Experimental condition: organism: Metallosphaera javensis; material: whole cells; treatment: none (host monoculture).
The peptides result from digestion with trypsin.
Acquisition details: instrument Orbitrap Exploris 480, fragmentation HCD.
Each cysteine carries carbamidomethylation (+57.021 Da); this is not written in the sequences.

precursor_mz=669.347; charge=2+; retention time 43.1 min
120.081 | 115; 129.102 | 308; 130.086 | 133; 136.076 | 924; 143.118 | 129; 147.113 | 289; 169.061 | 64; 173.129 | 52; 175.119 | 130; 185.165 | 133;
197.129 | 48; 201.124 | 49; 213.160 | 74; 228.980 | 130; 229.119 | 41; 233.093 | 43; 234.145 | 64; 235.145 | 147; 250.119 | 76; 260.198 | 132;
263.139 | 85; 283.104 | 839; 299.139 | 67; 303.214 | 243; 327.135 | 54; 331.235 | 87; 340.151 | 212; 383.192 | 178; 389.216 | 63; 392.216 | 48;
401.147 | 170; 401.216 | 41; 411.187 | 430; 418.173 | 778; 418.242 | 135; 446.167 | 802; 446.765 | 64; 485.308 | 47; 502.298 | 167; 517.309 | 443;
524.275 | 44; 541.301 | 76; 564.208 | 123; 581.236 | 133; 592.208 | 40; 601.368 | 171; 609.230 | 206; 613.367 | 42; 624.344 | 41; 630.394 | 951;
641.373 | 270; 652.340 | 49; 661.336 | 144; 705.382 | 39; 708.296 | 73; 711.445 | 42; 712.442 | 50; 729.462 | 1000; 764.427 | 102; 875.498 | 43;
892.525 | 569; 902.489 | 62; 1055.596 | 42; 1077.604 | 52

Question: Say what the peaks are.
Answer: 129.102 y1-H2O, 130.086 y1-NH3, 136.076 Y immonium, 147.113 y1, 169.061 b2, 185.165 int(VI-CO), 213.160 int(VI), 235.145 int(YV-CO), 263.139 int(YV), 283.104 b3, 299.139 int(YY-CO), 303.214 y2, 327.135 int(YY), 401.216 y3-NH3, 418.173 a4, 418.242 y3, 446.167 b4, 446.765 y7²⁺, 517.309 y4, 581.236 a5, 592.208 b5-NH3, 609.230 b5, 613.367 y5-NH3, 630.394 y5, 708.296 b6, 711.445 y6-H2O, 712.442 y6-NH3, 729.462 y6, 875.498 y7-NH3, 892.525 y7, 1055.596 y8

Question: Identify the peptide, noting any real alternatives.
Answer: [-17.0265]-QGNYYVIVDRK
Confidence: 0.99

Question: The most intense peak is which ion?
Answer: The peak at m/z 729.462 belongs to y6, i.e. the last 6 residues (VIVDRK), charge 1+.

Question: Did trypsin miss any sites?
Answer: Yes; the enzyme missed 1, after R10.

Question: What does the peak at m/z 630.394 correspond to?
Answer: It is y5 at m/z 630.394: the last 5 residues (IVDRK), charge 1+.

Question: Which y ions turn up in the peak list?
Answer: y1, y2, y3, y4, y5, y6, y7 and y8.